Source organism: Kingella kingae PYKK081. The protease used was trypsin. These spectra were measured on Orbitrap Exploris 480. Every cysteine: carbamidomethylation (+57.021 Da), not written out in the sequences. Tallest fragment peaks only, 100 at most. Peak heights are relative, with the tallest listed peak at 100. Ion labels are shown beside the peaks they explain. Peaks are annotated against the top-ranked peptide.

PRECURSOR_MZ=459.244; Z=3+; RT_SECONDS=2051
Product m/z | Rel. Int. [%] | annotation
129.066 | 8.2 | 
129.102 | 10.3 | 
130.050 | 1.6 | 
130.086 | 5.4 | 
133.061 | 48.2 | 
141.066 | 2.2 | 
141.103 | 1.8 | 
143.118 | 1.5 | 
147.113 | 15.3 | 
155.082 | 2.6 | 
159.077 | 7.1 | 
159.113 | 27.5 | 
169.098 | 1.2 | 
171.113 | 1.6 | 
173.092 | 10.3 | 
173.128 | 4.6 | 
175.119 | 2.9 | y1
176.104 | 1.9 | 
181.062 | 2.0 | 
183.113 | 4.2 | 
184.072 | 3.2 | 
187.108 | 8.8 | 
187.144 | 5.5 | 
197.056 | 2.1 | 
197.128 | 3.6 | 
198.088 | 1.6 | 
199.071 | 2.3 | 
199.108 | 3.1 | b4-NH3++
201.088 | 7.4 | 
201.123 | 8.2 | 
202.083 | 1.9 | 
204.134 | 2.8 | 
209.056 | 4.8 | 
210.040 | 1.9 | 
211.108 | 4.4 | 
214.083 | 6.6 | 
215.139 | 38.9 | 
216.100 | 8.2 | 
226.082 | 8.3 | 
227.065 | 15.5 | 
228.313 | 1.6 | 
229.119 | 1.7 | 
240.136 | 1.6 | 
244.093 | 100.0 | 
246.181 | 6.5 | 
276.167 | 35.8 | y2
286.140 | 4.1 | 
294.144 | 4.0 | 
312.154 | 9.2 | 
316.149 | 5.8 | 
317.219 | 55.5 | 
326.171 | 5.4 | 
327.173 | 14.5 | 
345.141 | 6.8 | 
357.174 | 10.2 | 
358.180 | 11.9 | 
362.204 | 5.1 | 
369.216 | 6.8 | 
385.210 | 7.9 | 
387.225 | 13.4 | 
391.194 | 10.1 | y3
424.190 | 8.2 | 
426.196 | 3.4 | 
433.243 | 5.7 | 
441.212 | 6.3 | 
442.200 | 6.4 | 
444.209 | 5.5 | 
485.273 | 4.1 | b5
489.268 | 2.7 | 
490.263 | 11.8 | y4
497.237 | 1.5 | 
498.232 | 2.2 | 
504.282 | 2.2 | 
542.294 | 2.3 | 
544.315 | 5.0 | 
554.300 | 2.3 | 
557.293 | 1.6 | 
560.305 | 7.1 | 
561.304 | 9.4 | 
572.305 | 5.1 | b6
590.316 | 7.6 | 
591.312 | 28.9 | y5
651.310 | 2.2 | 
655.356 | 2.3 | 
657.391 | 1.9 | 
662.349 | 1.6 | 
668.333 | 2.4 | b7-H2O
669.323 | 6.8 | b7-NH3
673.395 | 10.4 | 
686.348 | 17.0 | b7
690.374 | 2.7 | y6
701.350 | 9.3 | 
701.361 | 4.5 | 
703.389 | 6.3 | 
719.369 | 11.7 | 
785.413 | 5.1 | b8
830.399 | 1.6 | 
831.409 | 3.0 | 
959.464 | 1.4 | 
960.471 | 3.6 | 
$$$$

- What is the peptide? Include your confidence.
  1. KLDGASNVTVDTR (99%)

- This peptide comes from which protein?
  Cytolysin RtxA (rtxA, A1YKW7), residues 508 to 520 (shared; other genes: 1).

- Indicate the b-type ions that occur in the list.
  b5, b6, b7 and b8.